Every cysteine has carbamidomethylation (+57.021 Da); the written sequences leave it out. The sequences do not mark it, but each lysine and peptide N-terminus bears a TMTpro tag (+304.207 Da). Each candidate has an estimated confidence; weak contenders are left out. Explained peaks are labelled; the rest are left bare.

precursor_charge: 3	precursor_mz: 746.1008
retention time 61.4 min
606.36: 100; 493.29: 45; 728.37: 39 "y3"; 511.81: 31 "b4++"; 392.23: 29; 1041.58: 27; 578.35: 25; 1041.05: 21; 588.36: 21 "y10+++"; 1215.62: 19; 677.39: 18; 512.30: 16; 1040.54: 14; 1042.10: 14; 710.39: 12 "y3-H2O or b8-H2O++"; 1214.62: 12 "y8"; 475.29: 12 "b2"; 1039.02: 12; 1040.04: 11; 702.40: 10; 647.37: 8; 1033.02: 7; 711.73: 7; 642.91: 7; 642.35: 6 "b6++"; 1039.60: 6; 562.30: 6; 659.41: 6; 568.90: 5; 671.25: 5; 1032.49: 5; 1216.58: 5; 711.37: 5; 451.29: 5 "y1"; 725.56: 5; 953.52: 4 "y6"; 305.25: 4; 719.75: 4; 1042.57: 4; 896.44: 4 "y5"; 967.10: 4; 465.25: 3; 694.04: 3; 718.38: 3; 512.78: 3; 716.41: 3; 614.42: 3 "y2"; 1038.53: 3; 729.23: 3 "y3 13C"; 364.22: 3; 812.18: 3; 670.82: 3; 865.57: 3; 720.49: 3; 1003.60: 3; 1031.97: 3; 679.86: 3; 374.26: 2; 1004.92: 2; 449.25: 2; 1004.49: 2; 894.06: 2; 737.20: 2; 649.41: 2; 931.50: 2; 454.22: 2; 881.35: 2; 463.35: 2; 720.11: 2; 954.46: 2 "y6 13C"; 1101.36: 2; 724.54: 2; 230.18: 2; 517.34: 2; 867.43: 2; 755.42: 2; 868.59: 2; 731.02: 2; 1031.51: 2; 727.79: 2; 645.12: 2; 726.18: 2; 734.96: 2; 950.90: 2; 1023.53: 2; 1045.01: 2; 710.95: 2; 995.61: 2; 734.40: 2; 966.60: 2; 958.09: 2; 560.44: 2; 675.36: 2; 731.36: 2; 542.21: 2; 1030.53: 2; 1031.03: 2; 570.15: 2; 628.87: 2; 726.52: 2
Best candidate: AVKDNFGPANYK (confident, 99%)
Chemical formula: C84[13C]21H165N19[15N]6O27
Calculated monoisotopic mass: 2235.2833 Da
Error: -1.2 ppm
Share of listed intensity explained: 21%
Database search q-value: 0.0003
Source protein: Glutamate-binding protein of ABC transporter system (KY5_5909c, A0A291QHD0)
Species: Streptomyces formicae
Residues whose order the peaks leave open: A1-V2, K3-D4, N5-F6, P8-A9

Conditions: Organism(s): Streptomyces formicae. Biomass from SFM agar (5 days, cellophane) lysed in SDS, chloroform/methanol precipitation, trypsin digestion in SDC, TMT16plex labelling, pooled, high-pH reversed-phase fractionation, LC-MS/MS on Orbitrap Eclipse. Sample conditions: material: whole-cell biomass; medium: SFM agar; time: 5 days growth. Cleavage enzyme: trypsin. Data were collected with CID fragmentation on Orbitrap Eclipse. Fragment tolerance: 0.5 m/z.